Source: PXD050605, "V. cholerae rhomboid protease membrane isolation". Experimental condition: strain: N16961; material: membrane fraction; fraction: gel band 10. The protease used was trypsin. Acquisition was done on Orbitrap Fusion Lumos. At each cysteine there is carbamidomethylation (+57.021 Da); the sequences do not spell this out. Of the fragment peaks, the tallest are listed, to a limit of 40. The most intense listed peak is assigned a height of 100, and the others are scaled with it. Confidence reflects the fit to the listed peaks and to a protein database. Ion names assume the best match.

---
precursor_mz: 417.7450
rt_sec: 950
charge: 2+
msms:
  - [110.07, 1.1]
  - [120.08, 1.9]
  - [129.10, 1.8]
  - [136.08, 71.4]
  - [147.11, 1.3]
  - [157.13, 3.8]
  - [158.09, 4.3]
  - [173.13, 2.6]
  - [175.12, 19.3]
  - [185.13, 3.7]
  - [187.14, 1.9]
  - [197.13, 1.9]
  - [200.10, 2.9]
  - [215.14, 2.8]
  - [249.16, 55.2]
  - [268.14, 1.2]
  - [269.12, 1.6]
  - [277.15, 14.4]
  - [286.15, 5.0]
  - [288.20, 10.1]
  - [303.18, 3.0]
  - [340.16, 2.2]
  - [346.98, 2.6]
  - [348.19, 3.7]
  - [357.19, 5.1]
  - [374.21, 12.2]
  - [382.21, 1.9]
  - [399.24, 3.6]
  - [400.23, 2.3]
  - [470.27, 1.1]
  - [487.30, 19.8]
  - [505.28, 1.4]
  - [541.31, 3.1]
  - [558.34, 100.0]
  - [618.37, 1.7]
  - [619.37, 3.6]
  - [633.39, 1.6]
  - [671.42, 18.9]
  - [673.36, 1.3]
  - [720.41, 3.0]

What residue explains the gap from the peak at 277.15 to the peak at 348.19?
Observed difference: 71.04. Matching residue: alanine (A). Residue mass: 71.04.

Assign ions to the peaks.
y1	175.12
y2	303.18
y3	374.21
y4	487.30
y5	558.34
y6	671.42
b2	277.15
b3	348.19
y1-NH3	158.09
y2-NH3	286.15
y3-NH3	357.19
y4-NH3	470.27
y5-NH3	541.31
a2	249.16
internal-LA-CO	157.13
internal-LA	185.13
internal-AQ	200.10
immonium Y	136.08

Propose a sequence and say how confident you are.
#1 YLALAQR: very high, 99%

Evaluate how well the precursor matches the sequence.
Calculation gives m/z 417.7452, hence an error of -0.6 ppm.

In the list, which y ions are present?
y1, y2, y3, y4, y5 and y6.

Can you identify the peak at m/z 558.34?
The peak at m/z 558.34 is y5: the last 5 residues (ALAQR), charge 1+.

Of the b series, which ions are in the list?
b2 and b3.